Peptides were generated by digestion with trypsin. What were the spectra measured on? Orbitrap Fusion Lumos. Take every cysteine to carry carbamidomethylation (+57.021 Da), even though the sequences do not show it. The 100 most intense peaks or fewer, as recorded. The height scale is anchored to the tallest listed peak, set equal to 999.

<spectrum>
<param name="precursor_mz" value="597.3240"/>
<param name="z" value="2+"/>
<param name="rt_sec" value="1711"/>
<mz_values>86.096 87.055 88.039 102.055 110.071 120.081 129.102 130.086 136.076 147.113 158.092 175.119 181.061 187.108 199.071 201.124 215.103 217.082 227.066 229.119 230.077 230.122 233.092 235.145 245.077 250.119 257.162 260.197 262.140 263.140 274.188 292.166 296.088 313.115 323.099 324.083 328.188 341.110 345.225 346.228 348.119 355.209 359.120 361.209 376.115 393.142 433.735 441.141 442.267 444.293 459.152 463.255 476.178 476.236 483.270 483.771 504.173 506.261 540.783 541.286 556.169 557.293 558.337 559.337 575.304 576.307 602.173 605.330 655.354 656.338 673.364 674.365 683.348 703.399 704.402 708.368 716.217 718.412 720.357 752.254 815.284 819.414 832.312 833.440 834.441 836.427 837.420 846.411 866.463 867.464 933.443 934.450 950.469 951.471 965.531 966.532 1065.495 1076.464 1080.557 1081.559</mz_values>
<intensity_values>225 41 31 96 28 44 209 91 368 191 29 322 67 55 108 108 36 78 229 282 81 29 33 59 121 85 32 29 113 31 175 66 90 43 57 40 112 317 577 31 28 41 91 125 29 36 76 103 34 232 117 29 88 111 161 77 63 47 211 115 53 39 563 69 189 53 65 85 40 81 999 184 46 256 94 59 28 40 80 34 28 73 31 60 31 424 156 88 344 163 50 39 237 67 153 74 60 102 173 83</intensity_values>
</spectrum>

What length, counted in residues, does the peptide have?
Length: 10 residues.

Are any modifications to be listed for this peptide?
No.

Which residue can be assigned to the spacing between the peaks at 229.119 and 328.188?
Observed difference: 99.069. Matching residue: valine (V). Residue mass: 99.068.

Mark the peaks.
| m/z | ion |
|---|---|
| 147.113 | y1 +K |
| 262.140 | y2 +D |
| 361.209 | y3 +V |
| 476.236 | y4 +D |
| 575.304 | y5 +V |
| 703.399 | y6 +K |
| 866.463 | y7 +Y |
| 433.735 | y7^2+ |
| 965.531 | y8 +V |
| 483.270 | y8^2+ |
| 1080.557 | y9 +D |
| 540.783 | y9^2+ |
| 229.119 | b2 +ID |
| 328.188 | b3 +V |
| 718.412 | b6 +YKV |
| 833.440 | b7 +D |
| 129.102 | y1-18 |
| 130.086 | y1-17 |
| 557.293 | y5-18 |
| 201.124 | a2 |
| 442.267 | internal KVDV |
| 506.261 | internal DVYK |
| 86.096 | imm. L/I |
| 88.039 | imm. D |
| 136.076 | imm. Y |
| 230.122 | b2 M+1 |
| 483.771 | y8^2+ M+1 |
| 541.286 | y9^2+ M+1 |
| 576.307 | y5 M+1 |
| 704.402 | y6 M+1 |
| 834.441 | b7 M+1 |
| 867.464 | y7 M+1 |
| 966.532 | y8 M+1 |
| 1081.559 | y9 M+1 |

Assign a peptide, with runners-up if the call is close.
IDVYKVDVDK [firm]

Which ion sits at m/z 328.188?
m/z 328.188: b3, the first 3 residues (IDV), charge 1+.

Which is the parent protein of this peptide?
Thioredoxin (trxA, A0A2G8I7N2), residues 105 to 114.